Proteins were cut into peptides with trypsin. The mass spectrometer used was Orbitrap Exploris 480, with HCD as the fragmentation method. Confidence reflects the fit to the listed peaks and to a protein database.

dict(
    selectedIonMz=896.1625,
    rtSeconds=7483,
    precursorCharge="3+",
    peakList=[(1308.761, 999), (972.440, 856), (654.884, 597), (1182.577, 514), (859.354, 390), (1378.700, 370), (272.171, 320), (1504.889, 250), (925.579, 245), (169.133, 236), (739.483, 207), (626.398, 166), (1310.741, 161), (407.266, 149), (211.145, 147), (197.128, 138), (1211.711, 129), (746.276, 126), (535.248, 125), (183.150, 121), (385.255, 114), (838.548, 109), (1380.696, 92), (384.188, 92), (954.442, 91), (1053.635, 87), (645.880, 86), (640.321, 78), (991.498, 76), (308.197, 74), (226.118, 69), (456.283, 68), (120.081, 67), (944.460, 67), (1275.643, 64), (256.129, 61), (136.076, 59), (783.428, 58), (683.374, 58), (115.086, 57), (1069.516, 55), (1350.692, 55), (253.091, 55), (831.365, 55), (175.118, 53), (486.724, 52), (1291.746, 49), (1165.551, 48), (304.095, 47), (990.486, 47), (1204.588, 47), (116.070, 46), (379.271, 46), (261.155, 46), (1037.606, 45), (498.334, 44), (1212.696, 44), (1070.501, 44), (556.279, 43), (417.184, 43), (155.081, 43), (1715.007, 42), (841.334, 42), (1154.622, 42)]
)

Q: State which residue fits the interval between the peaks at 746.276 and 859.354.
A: It works out to 113.078, which fits leucine or isoleucine (L/I) (residue mass 113.084).

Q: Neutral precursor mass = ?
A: Taking the proton mass 1.00728 off the m/z and then multiplying by 3 gives 2685.466 Da.

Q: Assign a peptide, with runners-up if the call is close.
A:
1) DHYGSGEILPLPVPGTQSVIQLLPR, probability 90%

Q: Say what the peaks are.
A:
| m/z | ion |
|---|---|
| 175.118 | y1 |
| 272.171 | y2 |
| 385.255 | y3 |
| 498.334 | y4 |
| 626.398 | y5 |
| 739.483 | y6 |
| 838.548 | y7 |
| 925.579 | y8 |
| 1053.635 | y9 |
| 1211.711 | y11 |
| 1308.761 | y12 |
| 654.884 | y12++ |
| 1504.889 | y14 |
| 1715.007 | y16 |
| 253.091 | b2 |
| 746.276 | b7 |
| 859.354 | b8 |
| 972.440 | b9 |
| 486.724 | b9++ |
| 535.248 | b10++ |
| 1182.577 | b11 |
| 640.321 | b12++ |
| 1378.700 | b13 |
| 1291.746 | y12-NH3 |
| 645.880 | y12-H2O++ |
| 841.334 | b8-H2O |
| 954.442 | b9-H2O |
| 831.365 | a8 |
| 155.081 | int PG |
| 169.133 | int PV-CO |
| 183.150 | int LP-CO |
| 197.128 | int PV |
| 211.145 | int LP |
| 256.129 | int PGT |
| 308.197 | int PLP |
| 384.188 | int PGTQ |
| 407.266 | int PLPV |
| 136.076 | imm Y |

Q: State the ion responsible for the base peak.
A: The signal at m/z 1308.761 is annotated y12: the last 12 residues (PGTQSVIQLLPR), charge 1+.